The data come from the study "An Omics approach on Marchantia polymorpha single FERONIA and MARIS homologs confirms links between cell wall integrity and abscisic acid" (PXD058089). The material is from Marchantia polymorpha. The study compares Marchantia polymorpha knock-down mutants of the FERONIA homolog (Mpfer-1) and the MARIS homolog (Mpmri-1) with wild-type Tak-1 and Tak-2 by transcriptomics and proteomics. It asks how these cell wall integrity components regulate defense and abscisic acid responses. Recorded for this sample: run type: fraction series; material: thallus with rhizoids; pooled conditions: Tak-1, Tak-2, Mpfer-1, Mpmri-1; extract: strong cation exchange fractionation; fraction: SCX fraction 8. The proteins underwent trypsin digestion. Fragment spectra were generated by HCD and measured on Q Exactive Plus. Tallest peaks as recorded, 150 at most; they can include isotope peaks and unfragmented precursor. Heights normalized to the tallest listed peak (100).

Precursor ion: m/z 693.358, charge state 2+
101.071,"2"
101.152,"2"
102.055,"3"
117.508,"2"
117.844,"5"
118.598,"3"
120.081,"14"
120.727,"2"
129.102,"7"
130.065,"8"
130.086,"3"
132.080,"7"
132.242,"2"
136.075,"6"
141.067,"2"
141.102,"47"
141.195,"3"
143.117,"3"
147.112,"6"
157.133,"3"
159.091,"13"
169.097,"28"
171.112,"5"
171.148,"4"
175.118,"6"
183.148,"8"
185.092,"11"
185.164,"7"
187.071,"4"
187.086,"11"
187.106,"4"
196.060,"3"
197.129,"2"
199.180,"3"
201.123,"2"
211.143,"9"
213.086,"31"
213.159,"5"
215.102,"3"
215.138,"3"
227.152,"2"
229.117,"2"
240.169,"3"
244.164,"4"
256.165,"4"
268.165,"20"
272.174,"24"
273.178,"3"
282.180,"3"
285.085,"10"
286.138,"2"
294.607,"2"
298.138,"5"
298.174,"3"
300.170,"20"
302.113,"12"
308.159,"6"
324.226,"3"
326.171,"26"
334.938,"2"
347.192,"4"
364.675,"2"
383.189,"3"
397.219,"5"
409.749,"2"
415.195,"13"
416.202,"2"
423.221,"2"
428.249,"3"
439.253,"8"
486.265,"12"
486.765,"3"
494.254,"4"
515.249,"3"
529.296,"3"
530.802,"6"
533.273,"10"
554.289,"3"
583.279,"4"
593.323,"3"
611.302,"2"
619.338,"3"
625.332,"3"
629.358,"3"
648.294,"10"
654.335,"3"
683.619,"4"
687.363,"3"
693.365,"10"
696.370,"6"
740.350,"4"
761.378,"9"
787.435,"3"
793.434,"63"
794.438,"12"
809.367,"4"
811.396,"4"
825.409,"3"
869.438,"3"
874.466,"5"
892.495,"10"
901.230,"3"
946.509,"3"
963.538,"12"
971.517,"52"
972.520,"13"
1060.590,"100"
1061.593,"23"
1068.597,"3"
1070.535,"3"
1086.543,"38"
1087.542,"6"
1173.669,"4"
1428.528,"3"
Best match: LWDPLLDWAEK
Est. probability: 99%
Mods: none
Cleavages seen: 8 of 10
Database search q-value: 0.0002
Neutral mass: 1384.701 Da
Residues whose order the peaks leave open: L1-W2, A9-E10
Assigned peaks: 102.055: Imm-E; 129.102: y1-H2O; 130.086: y1-NH3; 147.112: y1; 159.091: Imm-W; 272.174: a2; 273.178: a2 M+1; 300.170: b2; 324.226: int. PLL; 326.171: int. DPL; 347.192: y3; 415.195: b3; 416.202: b3 M+1; 439.253: int. DPLL; 486.265: y8^2; 486.765: y8^2 M+1; 533.273: y4; 625.332: b5; 648.294: y5; 696.370: int. PLLDWA; 761.378: y6; 874.466: y7; 971.517: y8; 972.520: y8 M+1; 1086.543: y9; 1087.542: y9 M+1